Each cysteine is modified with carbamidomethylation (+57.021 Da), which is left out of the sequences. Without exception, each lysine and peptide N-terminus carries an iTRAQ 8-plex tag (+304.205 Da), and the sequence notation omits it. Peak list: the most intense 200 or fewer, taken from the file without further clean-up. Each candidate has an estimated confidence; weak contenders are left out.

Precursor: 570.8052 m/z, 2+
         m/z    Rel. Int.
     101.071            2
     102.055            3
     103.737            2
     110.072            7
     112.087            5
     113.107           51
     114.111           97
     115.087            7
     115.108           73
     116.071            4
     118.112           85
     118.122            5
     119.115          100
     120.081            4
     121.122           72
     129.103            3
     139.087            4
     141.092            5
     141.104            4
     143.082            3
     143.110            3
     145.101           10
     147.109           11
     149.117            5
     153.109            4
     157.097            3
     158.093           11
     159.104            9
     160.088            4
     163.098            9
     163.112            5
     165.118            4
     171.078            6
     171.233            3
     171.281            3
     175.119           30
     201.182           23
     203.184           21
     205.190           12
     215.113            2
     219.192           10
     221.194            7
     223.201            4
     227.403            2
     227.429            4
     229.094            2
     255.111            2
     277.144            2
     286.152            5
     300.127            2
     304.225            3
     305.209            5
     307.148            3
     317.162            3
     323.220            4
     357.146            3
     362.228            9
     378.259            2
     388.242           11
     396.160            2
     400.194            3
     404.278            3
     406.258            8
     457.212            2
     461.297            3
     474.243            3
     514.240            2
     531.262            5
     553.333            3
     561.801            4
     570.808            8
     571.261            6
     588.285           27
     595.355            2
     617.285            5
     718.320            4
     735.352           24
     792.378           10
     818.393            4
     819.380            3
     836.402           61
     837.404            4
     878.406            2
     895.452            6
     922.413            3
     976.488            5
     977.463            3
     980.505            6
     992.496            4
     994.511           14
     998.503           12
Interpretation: TFGGGGGGAR, probability 0.99
Calculated monoisotopic mass: 1139.5990 Da
Precursor mass error: -2.8 ppm
Share of listed intensity explained: 61%
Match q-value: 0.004
Organism: Capra hircus
Precursor neutral mass: 1139.596 Da
Residues the ladder does not order: none
Ions assigned: 112.087 -> Imm-R-NH3; 113.107 -> reporter; 114.111 -> reporter; 115.108 -> reporter; 118.112 -> reporter; 118.122 -> reporter; 119.115 -> reporter; 121.122 -> reporter; 158.093 -> y1-NH3; 175.119 -> y1; 229.094 -> internal GGGG; 286.152 -> y3-NH3; 378.259 -> a1; 400.194 -> y5-NH3; 406.258 -> b1; 457.212 -> y6-NH3; 474.243 -> y6; 514.240 -> y7-NH3; 531.262 -> y7; 553.333 -> b2; 561.801 -> precursor-H2O++; 570.808 -> precursor++; 588.285 -> y8; 718.320 -> y9-NH3; 735.352 -> y9; 895.452 -> b8

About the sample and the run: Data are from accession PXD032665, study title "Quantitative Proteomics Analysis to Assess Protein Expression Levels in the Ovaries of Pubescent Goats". The sample analysed here came from Capra hircus. Sample conditions: strain: Anhui white goat; material: ovary; itraq mix: prepubertal and pubertal ovaries. Proteolytic enzyme: trypsin. Instrument for these spectra: Q Exactive HF.